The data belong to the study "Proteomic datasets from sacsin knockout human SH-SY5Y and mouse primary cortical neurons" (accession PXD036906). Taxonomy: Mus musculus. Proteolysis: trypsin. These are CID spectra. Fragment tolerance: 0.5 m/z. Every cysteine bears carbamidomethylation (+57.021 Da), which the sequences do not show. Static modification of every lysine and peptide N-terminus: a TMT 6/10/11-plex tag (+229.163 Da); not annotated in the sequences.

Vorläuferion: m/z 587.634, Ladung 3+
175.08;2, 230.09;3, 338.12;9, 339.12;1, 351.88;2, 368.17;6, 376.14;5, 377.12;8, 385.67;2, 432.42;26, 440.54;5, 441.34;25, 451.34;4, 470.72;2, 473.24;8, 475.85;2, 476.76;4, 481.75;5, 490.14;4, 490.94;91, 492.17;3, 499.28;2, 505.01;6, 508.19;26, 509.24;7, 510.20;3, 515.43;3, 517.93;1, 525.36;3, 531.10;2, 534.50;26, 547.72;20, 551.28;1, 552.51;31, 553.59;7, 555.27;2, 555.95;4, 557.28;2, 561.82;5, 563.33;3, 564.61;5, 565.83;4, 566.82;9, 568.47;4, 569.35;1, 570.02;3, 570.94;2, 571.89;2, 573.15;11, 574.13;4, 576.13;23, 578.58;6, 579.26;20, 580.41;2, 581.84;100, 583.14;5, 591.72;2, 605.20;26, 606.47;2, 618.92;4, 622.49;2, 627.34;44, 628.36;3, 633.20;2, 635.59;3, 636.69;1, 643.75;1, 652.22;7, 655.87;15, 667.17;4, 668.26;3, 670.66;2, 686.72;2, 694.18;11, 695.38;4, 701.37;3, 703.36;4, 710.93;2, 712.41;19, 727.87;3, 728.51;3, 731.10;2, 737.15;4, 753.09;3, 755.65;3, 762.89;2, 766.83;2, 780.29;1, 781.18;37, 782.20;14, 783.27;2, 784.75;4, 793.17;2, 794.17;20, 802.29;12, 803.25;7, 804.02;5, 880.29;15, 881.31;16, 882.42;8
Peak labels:
parent-H2O³⁺: 581.84
b6²⁺: 490.94
b9²⁺: 627.34
y7: 781.18
y4: 508.19
b7²⁺: 534.50
y5: 579.26
b12²⁺: 794.17
b11²⁺: 712.41
b5: 881.31
y8: 880.29
b10²⁺: 655.87
y7 M+1: 782.20
y6: 694.18
y2: 338.12
b5 M+1: 882.42
b3: 652.22
y4 M+1: 509.24
y6 M+1: 695.38
y5 M+1: 580.41
Top candidate: MYQTQVSDAGLYR
Probability correct: 99%
Chemical formula: C74[13C]4H122N19[15N]O24S
Calculated monoisotopic mass: 1759.8766 Da
Intensity explained: 54%
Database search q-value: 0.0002
From protein: Prostaglandin F2 receptor negative regulator (Ptgfrn, Q9WV91)
Location: 642-654
Organism: Mus musculus
Order taken from the database: M1-Q3, T4-Q5